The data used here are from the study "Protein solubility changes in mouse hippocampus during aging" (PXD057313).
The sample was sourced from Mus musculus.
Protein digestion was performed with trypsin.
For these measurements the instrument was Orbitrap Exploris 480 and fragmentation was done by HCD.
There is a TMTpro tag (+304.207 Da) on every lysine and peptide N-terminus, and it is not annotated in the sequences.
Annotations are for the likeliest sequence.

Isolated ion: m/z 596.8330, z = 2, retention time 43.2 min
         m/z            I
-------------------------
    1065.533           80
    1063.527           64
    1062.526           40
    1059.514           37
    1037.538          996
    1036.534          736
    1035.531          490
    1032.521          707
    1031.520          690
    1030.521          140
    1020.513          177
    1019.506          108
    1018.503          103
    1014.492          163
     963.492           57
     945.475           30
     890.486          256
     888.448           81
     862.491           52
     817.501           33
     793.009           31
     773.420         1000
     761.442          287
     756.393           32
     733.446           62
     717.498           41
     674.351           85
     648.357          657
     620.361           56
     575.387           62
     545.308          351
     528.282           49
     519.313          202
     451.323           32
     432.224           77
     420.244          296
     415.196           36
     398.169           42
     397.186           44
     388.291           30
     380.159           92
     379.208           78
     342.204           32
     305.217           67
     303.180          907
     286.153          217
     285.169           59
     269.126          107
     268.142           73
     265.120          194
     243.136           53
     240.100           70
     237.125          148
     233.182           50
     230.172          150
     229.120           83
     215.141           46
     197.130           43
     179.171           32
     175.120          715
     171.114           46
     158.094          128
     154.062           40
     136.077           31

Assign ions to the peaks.
175.120,y1
303.180,y2
432.224,y3
545.308,y4
674.351,y5
773.420,y6
420.244,b1
519.313,b2
648.357,b3
761.442,b4
890.486,b5
158.094,y1-NH3
285.169,y2-H2O
286.153,y2-NH3
415.196,y3-NH3
528.282,y4-NH3
756.393,y6-NH3
620.361,a3
733.446,a4
862.491,a5
215.141,internal EL-CO
229.120,internal VE
243.136,internal EL
342.204,internal VEL
305.217,intact tag

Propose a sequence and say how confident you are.
1. DVELEQR | 0.99

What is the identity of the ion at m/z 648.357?
At m/z 648.357: b3, corresponding to the first 3 residues (DVE), charge 1+.